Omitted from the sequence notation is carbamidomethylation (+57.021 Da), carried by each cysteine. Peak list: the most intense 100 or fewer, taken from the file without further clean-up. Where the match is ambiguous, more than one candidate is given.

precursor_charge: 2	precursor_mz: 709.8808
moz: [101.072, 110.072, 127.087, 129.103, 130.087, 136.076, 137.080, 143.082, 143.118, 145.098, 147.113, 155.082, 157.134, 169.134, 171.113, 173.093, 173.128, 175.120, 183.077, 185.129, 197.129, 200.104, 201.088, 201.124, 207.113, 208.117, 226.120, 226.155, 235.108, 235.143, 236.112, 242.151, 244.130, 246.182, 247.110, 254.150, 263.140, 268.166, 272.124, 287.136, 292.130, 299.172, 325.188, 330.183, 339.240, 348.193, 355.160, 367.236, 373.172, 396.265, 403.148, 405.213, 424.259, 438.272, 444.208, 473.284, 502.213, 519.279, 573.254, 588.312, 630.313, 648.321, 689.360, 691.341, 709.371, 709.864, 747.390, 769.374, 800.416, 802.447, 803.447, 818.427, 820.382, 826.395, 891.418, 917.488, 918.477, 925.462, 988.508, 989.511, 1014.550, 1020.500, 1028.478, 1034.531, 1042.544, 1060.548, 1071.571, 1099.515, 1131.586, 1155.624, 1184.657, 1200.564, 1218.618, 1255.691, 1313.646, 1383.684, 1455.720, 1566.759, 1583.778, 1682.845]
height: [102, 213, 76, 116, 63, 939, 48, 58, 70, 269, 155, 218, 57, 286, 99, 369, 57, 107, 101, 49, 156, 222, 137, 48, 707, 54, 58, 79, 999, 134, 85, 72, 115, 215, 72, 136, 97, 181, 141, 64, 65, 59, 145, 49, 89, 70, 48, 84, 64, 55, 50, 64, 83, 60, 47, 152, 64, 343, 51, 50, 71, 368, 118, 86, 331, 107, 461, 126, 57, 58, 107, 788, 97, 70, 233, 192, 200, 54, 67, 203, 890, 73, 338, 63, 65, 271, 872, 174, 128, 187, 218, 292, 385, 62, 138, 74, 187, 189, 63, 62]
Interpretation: YALGPVAVEGTDVK
Est. probability: 99%
Other contenders: none close
Modified residues: none
Formula: C64H103N15O21
Monoisotopic mass: 1417.7453 Da
Mass error: +1.2 ppm
Share of listed intensity explained: 55%
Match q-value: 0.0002
Protein's organism: Streptomyces rimosus
Neutral mass: 1417.747 Da
Ion assignments: GP-CO internal 127.087, y1-H2O 129.103, y1-NH3 130.087, Y immonium 136.076, Y immonium iso1 137.080, LG-CO internal 143.118, y1 147.113, GP internal 155.082, AL-CO internal 157.134, PV-CO internal 169.134, LG internal 171.113, AL internal 185.129, PV internal 197.129, a2 207.113, a2 iso1 208.117, b2 235.108, b2 iso1 236.112, ALG internal 242.151, y2 246.182, GPV internal 254.150, LGP internal 268.166, GPVA internal 325.188, b3-H2O 330.183, b3 348.193, LGPV internal 367.236, GTDV internal 373.172, EGTD internal 403.148, b4 405.213, y5 519.279, y6-H2O 630.313, y6 648.321, y7 747.390, y8-H2O 800.416, y8 818.427, y9 917.488, y10 1014.550, y11 1071.571, y12 1184.657, y13 1255.691

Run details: Sample from Streptomyces rimosus subsp. rimosus. Sample conditions: material: cells. Digestion: trypsin. The instrument used was Q Exactive HF. Where isotope peaks gave a fragment's charge, it was converted to its singly charged m/z.